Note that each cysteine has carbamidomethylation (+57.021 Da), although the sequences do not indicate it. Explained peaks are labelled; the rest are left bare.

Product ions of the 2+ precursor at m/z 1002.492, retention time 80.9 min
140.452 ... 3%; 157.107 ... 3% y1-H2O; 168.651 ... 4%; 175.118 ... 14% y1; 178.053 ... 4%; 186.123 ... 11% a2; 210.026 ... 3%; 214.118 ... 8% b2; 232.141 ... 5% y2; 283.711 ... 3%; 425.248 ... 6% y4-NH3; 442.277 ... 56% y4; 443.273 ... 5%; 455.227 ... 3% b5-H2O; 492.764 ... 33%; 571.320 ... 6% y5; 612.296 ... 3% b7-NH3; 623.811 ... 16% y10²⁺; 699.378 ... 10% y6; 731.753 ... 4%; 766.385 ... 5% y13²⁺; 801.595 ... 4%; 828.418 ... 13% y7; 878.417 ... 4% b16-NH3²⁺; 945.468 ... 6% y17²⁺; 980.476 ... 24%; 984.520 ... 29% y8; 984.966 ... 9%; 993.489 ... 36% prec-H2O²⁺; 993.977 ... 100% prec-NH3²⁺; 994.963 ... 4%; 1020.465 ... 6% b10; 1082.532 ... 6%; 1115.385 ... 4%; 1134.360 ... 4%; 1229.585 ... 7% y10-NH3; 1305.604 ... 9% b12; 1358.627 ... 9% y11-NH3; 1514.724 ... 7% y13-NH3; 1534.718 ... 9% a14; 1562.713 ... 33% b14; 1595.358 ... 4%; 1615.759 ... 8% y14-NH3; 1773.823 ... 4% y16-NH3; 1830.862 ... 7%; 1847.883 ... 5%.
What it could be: {"NVGTTGVEFDREQEPIGR": 0.99}
PTMs: none | Explained intensity: 76% | Cleavages seen: 11 of 17 | Measured neutral mass: 2002.969 Da | Order not shown by the fragments: G3-T5, G6-E8, F9-D10, P15-I16

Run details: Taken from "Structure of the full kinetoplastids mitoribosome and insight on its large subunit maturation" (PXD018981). Species listed for the study: Leishmania tarentolae and Trypanosoma cruzi cruzi. Digest: trypsin. MS instrument: Q Exactive.